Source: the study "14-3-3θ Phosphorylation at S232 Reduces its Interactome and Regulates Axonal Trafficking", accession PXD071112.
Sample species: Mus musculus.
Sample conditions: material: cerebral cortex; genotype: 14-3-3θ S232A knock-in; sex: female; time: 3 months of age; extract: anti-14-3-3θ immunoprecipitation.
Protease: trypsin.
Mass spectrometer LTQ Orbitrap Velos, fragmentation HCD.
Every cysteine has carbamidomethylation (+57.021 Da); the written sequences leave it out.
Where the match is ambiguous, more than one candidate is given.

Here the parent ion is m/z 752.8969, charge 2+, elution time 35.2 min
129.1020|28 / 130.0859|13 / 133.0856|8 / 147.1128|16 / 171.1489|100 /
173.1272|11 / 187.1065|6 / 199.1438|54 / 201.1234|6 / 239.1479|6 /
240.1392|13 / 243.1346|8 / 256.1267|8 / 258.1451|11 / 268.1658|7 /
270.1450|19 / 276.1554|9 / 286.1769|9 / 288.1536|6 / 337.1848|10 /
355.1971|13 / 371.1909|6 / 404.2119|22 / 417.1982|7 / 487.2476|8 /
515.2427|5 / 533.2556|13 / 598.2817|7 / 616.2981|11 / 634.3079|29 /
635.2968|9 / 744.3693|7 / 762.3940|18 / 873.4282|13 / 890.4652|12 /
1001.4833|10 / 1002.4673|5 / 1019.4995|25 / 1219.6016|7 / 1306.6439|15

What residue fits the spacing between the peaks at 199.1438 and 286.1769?
Spacing 87.0331 -> serine (S), residue mass 87.0320.

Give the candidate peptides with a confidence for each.
#1 VVSSIEQKTEGAEK: near certain, 99%

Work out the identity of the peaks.
y1 147.1128
y2 276.1554
y4 404.2119
y5 533.2556
y6 634.3079
y7 762.3940
y8 890.4652
y9 1019.4995
y11 1219.6016
y12 1306.6439
b2 199.1438
b3 286.1769
y1-H2O 129.1020
y1-NH3 130.0859
y2-H2O 258.1451
y5-H2O 515.2427
y6-H2O 616.2981
y8-NH3 873.4282
y9-H2O 1001.4833
y9-NH3 1002.4673
b3-H2O 268.1658
b4-H2O 355.1971
a2 171.1489
prec-NH3++ 744.3693
internal SI-CO 173.1272
internal VS 187.1065
internal SI 201.1234
internal IE 243.1346
internal SSI-H2O 270.1450
internal SSI 288.1536
internal IEQ 371.1909
internal SSIE 417.1982
internal EQKT 487.2476